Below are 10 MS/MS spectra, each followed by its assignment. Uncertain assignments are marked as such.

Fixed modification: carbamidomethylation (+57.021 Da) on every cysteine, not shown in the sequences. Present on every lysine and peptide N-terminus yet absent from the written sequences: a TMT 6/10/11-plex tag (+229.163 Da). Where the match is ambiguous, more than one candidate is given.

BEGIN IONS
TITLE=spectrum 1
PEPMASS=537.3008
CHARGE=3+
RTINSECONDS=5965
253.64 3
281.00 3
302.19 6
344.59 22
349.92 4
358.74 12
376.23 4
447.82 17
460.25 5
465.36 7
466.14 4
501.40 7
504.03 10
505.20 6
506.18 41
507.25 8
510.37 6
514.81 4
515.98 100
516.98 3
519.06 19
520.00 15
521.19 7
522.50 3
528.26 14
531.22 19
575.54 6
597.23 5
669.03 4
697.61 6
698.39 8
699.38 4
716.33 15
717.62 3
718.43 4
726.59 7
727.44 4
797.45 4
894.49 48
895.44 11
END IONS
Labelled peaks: 358.74 [b4++], 447.82 [y8++ or b6-H2O++], 460.25 [y4+], 504.03 [y9++], 506.18 [b2+], 531.22 [parent-H2O+++], 597.23 [y5+], 669.03 [b10++], 698.39 [y6+], 699.38 [y6+ 13C], 716.33 [b4+], 718.43 [b11++], 797.45 [y7+], 894.49 [y8+], 895.44 [y8+ 13C]
Putative peptide: EM[Oxidation]PLPVTHSVVR
Match confidence: confident
Formula: C68[13C]4H121N18[15N]O20S
Calculated mass: 1608.8861 Da
Cleavage: one end was not made by the enzyme

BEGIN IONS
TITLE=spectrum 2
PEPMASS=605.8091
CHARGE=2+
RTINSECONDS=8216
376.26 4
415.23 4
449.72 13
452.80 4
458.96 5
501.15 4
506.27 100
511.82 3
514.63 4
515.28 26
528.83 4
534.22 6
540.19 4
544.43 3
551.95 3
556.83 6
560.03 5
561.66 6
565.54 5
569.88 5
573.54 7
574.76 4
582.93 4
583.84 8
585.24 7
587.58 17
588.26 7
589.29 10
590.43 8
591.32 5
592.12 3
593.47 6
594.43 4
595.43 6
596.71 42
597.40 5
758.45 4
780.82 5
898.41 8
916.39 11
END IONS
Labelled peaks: 596.71 [parent-H2O++], 758.45 [b5+], 898.41 [b7-H2O+], 916.39 [b7+]
Putative peptide: VEDGQASLY
Match confidence: possible

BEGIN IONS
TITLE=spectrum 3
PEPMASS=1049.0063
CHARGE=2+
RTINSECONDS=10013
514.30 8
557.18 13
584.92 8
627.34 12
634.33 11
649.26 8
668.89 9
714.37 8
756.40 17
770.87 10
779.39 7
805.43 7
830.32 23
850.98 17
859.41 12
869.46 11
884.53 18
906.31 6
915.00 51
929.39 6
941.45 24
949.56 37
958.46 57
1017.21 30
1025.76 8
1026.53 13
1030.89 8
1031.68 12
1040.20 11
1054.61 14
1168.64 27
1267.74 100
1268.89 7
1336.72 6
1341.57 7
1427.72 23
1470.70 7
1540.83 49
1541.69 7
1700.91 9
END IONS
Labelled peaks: 514.30 [b2+], 557.18 [y4+], 584.92 [b8++], 627.34 [b3+], 634.33 [b9++], 714.37 [b10++], 756.40 [b4+], 770.87 [b11++], 830.32 [y6+], 850.98 [b12++], 884.53 [b5+], 915.00 [b13++], 929.39 [y7+], 941.45 [b6+], 949.56 [b14-H2O++], 958.46 [b14++], 1026.53 [a7+ or y8-NH3+], 1040.20 [parent-H2O++], 1054.61 [b7+], 1168.64 [b8+], 1267.74 [b9+], 1268.89 [b9+ 13C], 1341.57 [y11+], 1427.72 [b10+], 1470.70 [y12+], 1540.83 [b11+], 1541.69 [b11+ 13C], 1700.91 [b12+]
Putative peptide: HFIEQGINVCLCQSY
Match confidence: confident
Formula: C89[13C]4H142N23[15N]O27S2
Calculated mass: 2096.0022 Da
Cleavage: one end was not made by the enzyme

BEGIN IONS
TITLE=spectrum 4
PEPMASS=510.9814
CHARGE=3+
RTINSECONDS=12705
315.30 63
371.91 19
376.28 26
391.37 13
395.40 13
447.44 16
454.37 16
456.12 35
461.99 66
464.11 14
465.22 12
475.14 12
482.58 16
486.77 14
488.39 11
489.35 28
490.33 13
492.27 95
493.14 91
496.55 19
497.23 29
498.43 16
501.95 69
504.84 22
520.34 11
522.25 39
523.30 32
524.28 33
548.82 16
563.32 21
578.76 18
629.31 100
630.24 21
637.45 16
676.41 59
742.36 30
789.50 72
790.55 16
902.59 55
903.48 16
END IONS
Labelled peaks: 315.30 [y5++], 371.91 [y6++], 395.40 [b5++], 456.12 [b10+++], 464.11 [b2+], 492.27 [y4+], 520.34 [b7++], 548.82 [b8++], 563.32 [b3+], 629.31 [y5+], 630.24 [y5+ 13C], 676.41 [b4+], 742.36 [y6+], 789.50 [b5+], 790.55 [b5+ 13C], 902.59 [b6+], 903.48 [b6+ 13C]
Putative peptide: FSVLLLHGIRF
Match confidence: confident
Formula: C72[13C]4H120N17[15N]O15
Calculated mass: 1529.9285 Da
Source protein: Putative protein-lysine deacylase ABHD14B (Abhd14b, Q6DGG1)
Cleavage: one end was not made by the enzyme

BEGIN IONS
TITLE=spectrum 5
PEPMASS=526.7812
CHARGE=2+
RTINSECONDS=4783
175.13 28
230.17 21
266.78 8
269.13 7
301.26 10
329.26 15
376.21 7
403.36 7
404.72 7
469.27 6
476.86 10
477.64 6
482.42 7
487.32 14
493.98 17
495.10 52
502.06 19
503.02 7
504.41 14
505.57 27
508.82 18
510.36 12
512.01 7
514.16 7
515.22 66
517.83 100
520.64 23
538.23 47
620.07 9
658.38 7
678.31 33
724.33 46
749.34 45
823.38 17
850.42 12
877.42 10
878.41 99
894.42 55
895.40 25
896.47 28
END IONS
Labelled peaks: 175.13 [y1+], 301.26 [a1+], 329.26 [b1+], 487.32 [a3+], 515.22 [b3+], 517.83 [parent-H2O++], 538.23 [y4+], 678.31 [b4+], 724.33 [y6+], 749.34 [b5+], 850.42 [a6+], 878.41 [b6+]
Putative peptide: VGEYAER
Match confidence: probable
Formula: C43[13C]4H74N11[15N]O15
Calculated mass: 1051.5501 Da
Cleavage: one end was not made by the enzyme

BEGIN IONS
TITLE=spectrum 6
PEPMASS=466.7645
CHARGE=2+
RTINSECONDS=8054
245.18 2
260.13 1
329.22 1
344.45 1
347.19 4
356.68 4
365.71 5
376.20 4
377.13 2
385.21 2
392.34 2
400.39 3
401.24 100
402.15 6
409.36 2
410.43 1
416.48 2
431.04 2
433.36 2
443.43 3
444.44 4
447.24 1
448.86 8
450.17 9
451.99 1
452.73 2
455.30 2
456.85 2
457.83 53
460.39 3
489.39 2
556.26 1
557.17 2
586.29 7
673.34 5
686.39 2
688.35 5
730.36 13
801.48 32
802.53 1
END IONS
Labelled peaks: 347.19 [y4+], 457.83 [parent-H2O++], 460.39 [y5+], 586.29 [b3+], 673.34 [b4+], 730.36 [b5+], 801.48 [b6+], 802.53 [b6+ 13C]
Putative peptide: NELSGAL
Match confidence: confident
Formula: C37[13C]4H70N9[15N]O14
Calculated mass: 931.5178 Da
Cleavage: one end was not made by the enzyme

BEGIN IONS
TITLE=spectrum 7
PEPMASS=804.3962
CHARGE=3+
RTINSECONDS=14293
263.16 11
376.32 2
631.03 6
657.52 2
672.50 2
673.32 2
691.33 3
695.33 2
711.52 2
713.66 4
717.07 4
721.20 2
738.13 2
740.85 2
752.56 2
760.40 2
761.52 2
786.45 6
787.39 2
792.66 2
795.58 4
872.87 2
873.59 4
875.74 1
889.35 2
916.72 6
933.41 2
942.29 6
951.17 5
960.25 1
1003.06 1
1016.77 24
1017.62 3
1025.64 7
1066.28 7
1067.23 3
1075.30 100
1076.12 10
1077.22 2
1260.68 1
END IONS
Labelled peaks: 263.16 [y2+], 631.03 [b9++], 691.33 [b4+], 695.33 [b10++], 786.45 [b5-H2O+], 916.72 [b14++], 951.17 [b15-H2O++], 1016.77 [b16-H2O++], 1025.64 [b16++], 1066.28 [b17-H2O++], 1075.30 [b17++], 1260.68 [b9+]
Putative peptide: MQTTIQDNVENLQSSMVPF
Match confidence: possible

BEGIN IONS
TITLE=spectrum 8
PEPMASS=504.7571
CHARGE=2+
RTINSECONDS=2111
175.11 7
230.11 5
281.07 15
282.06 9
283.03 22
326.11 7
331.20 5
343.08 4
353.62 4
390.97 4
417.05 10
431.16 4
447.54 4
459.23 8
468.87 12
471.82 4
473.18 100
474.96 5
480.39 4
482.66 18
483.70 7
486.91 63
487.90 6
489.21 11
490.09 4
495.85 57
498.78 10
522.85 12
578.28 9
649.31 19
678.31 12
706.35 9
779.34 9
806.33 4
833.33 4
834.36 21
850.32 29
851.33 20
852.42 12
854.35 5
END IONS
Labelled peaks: 175.11 [y1+], 331.20 [b1+], 343.08 [y3-NH3+], 431.16 [y4+], 495.85 [parent-H2O++], 578.28 [b3+], 649.31 [b4+], 678.31 [y6+], 706.35 [b5+], 806.33 [a6+], 834.36 [b6+]
Putative peptide: TSCAGQR
Match confidence: confident
Formula: C36[13C]4H70N13[15N]O14S
Calculated mass: 1007.5021 Da
Source protein: SEC24 homolog C, COPII coat complex component (Sec24c, A0A0G2K626)
Cleavage: one end was not made by the enzyme

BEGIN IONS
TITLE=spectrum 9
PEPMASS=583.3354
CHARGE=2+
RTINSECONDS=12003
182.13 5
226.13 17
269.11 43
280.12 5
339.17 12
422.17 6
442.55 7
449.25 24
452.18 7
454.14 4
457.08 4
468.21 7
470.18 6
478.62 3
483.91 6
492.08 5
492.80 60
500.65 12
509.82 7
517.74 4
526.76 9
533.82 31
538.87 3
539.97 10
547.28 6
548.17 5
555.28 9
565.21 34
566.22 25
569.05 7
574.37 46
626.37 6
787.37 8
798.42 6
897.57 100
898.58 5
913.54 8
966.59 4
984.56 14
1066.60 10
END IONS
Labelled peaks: 182.13 [y1+], 269.11 [y2+], 442.55 [b2+], 539.97 [y5+], 555.28 [b3+], 574.37 [parent-H2O++], 626.37 [b4+], 798.42 [b6+], 897.57 [b7+], 898.58 [b7+ 13C], 966.59 [b8-H2O+], 984.56 [b8+]
Putative peptide: LVLADGVSY
Match confidence: confident
Formula: C51[13C]4H89N10[15N]O16
Calculated mass: 1164.6593 Da
Source protein: Aminopeptidase-like 1 (Npepl1, A0A8I5Y6D5)
Cleavage: one end was not made by the enzyme

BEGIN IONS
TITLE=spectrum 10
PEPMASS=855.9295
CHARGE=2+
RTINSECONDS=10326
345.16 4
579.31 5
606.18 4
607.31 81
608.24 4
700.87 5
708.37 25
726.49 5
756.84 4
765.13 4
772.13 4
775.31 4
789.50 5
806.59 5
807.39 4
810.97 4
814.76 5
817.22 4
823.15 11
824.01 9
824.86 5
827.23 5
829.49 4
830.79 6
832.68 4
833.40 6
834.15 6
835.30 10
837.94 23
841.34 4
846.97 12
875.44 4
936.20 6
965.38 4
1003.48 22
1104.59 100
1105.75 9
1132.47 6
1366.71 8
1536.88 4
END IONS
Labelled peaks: 345.16 [b1+], 607.31 [b3+], 608.24 [b3+ 13C], 708.37 [y5+], 775.31 [b5+], 846.97 [parent-H2O++], 1003.48 [b7+], 1104.59 [y9+], 1105.75 [y9+ 13C], 1132.47 [b8+], 1366.71 [y11+], 1536.88 [b11+]
Putative peptide: DFDPAIN[Deamidated]EYIQR
Match confidence: confident
Formula: C74[13C]4H116N17[15N]O25
Calculated mass: 1709.8464 Da
Source protein: Fructose-1,6-bisphosphatase 1 (Fbp1, P19112)

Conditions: Origin (species): Rattus norvegicus. Experimental condition: strain: Han Wistar (RjHan:WI); time: 12 weeks on diet; diet: CDAA and CSAA animals mixed in one TMT plex. Proteins were subjected to digestion with trypsin. MS2 spectra: CID, acquired on Orbitrap Fusion Lumos. Fragment tolerance: 0.5 m/z.